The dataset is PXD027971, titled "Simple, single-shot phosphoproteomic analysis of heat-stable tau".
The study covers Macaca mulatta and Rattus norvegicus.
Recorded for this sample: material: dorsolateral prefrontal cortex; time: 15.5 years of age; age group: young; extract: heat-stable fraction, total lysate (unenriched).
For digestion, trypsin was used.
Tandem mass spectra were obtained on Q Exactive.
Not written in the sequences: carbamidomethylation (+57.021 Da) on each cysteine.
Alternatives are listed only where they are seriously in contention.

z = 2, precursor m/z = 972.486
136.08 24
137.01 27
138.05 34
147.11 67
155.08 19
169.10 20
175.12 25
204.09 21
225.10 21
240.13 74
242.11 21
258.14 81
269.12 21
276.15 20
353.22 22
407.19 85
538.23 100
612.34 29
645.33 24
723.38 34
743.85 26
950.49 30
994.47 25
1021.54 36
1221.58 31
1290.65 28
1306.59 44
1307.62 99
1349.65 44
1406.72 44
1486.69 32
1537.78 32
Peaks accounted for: 147.11 -> y1; 225.10 -> internal SH; 240.13 -> b3-H2O; 258.14 -> b3; 276.15 -> y2; 353.22 -> b4-H2O; 407.19 -> y3; 538.23 -> y4; 645.33 -> b13-H2O++; 723.38 -> b7; 743.85 -> y13++; 950.49 -> b9; 994.47 -> y9; 1021.54 -> b10; 1221.58 -> y11; 1290.65 -> b13-NH3; 1349.65 -> y12; 1406.72 -> b14; 1486.69 -> y13; 1537.78 -> b15
Suggested sequence: GISLSHQNLAQSAVMMEK
Confidence: near certain, 99%
Chemical formula: C81H138N24O27S2 | Calculated monoisotopic mass: 1942.9605 Da | Share of listed intensity explained: 69% | Bond coverage: 10 of 17 | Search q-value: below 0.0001 | Protein match: CRACD like (CRACDL, A0A1D5Q703) | Protein's organism: Macaca mulatta | Residues the ladder does not order: G1-S3, L4-S5, N8-L9, Q11-V14